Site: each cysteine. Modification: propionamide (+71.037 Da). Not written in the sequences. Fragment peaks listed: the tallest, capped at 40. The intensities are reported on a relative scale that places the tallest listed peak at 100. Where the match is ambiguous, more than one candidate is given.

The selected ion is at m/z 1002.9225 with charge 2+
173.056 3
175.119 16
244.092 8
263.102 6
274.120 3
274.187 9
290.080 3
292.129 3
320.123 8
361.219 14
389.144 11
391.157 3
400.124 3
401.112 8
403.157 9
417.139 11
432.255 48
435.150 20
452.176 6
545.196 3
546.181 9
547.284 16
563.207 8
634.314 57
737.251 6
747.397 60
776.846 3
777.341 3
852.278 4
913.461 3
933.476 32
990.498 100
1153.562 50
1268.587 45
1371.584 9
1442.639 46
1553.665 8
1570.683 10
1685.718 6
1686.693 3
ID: N[+0.9840]GFDQCDYGWLSDASVR (0.98)
Formula: C86H121N23O31S
Monoisotopic mass: 2003.8320 Da
Mass error: -0.8 ppm
Share of listed intensity explained: 92%
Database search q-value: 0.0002
Protein: Versican core protein (VCAN, P13611)
Species: Homo sapiens
Assignments:
y1: 175.119
y2: 274.187
y3: 361.219
y4: 432.255
y5: 547.284
y6: 634.314
y7: 747.397
y8: 933.476
y9: 990.498
y10: 1153.562
y11: 1268.587
y12: 1442.639
y13: 1570.683
y14: 1685.718
b2: 173.056
b3: 320.123
b4: 435.150
b5: 563.207
b6: 737.251
b7: 852.278
y13-NH3: 1553.665
y13-H2O 2+: 776.846
y13-NH3 2+: 777.341
b4-H2O: 417.139
b5-H2O: 545.196
b5-NH3: 546.181
a3: 292.129
int(DQ): 244.092
int(FD): 263.102
int(CD): 290.080
int(FDQ): 391.157

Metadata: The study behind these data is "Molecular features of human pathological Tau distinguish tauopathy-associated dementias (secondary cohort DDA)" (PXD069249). Source species: Homo sapiens. Experimental condition: material: brain tissue, Brodmann area 39; extract: sarkosyl-insoluble fraction; clinical group: progressive supranuclear palsy. For digestion, trypsin was used. Recorded with HCD fragmentation (instrument: Q Exactive HF).